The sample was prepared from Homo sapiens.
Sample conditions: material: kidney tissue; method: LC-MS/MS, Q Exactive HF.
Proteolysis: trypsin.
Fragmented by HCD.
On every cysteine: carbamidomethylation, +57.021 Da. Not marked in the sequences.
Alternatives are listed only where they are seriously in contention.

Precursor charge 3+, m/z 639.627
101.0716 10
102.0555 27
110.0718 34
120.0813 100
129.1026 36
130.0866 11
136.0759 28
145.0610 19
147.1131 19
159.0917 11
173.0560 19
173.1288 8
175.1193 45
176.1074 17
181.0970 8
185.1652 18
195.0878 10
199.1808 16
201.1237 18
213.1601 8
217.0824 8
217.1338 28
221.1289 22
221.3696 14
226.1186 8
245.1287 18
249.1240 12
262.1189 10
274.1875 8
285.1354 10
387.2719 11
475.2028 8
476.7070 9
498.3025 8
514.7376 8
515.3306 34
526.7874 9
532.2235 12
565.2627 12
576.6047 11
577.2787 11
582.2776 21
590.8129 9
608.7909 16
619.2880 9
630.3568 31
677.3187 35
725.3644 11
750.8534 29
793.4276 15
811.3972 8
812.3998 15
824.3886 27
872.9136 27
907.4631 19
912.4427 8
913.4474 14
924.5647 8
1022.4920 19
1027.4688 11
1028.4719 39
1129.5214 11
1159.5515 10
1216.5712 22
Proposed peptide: (carb)-EPFFHGHDNYDQLVR
Probability correct: 99%
Modifications: carbamylation on the N-terminus
Elemental formula: C86H117N25O26
Share of listed intensity explained: 61%
Backbone bonds with an ion: 14 of 14
Source protein: Casein kinase II subunit alpha (CSNK2A1, P68400)
Position in protein: 230-244
Protein's organism: Homo sapiens
Precursor neutral mass: 1915.859 Da
Ion assignments: y1 (175.1193), y2 (274.1875), y3 (387.2719), y4 (515.3306), y5 (630.3568), y6 (793.4276), y7 (907.4631), y8 (1022.4920), y9 (1159.5515), y10 (1216.5712), y10(2+) (608.7909), y11(2+) (677.3187), y12(2+) (750.8534), y13(2+) (824.3886), y14(2+) (872.9136), y14(3+) (582.2776), b1 (173.0560), y4-NH3 (498.3025), a1 (145.0610), internal LV-CO (185.1652), internal HG (195.0878), internal LV (213.1601), internal PF-CO (217.1338), internal PF (245.1287), internal FH (285.1354), imm(Q) (101.0716), imm(E) (102.0555), imm(H) (110.0718), imm(F) (120.0813), imm(Y) (136.0759)